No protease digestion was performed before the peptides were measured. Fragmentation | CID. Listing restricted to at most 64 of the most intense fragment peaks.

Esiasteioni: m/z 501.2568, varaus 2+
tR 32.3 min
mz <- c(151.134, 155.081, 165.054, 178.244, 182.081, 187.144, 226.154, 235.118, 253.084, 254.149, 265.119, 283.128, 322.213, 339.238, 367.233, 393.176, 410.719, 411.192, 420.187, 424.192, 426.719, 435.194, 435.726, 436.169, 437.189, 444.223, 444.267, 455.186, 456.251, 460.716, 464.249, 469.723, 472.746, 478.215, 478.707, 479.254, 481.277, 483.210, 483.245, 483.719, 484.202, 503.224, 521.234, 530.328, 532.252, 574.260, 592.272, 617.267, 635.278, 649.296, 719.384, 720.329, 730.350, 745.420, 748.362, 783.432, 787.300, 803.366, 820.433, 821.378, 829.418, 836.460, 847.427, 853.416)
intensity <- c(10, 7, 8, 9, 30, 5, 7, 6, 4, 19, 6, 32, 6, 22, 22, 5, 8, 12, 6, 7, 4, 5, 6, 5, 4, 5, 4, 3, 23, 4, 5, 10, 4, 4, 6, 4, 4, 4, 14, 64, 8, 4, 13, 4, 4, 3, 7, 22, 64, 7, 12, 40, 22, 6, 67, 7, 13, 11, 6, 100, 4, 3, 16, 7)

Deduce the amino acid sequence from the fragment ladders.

For the precursor at m/z 501.2568 in charge state 2+, the neutral mass is 1000.499 Da.

y fragments, read from the C-terminus, starting with one water and one proton (19.018):
y1 182.081: +163.063 = Y
y2 283.128: +101.047 = T
y3 420.187: +137.059 = H
y4 521.234: +101.047 = T
y5 635.278: +114.044 = N
y6 748.362: +113.084 = L/I
y7 847.427: +99.065 = V
Step from the last y ion to MH+: 154.08 = tentatively G + P, order unknown

b ladder, starting at 1.007 for a proton, read from the N-terminus:
b2 155.081: +154.074 = tentatively G + P, order unknown
b3 254.149: +99.068 = V
b4 367.233: +113.084 = L/I
b5 481.277: +114.044 = N
b7 719.384: +238.107 = tentatively H + T, order unknown
b8 820.433: +101.049 = T
Going from the last b ion to the whole peptide (MH+ minus water): 163.06 = Y

Combined: {154.074}VLNTHTY. These steps give only the mass of each gap. Each L may be isoleucine.

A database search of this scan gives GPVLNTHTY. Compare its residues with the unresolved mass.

154.074 Da is GP, whose residues add up to 154.074.
The peptide's calculated mass is 1000.498 Da.

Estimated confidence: confident, 99%
Assignments: 748.362 (y6); 635.278 (y5); 283.128 (y2); 182.081 (y1); 617.267 (y5-H2O); 730.350 (y6-H2O); 339.238 (a4); 367.233 (b4); 254.149 (b3); 847.427 (y7); 521.234 (y4); 719.384 (b7); 410.719 (b8^2+); 155.081 (b2); 226.154 (a3); 420.187 (y3); 820.433 (b8); 265.119 (y2-H2O); 464.249 (b5-NH3); 503.224 (y4-H2O); 829.418 (y7-H2O); 481.277 (b5); 472.746 (y8^2+)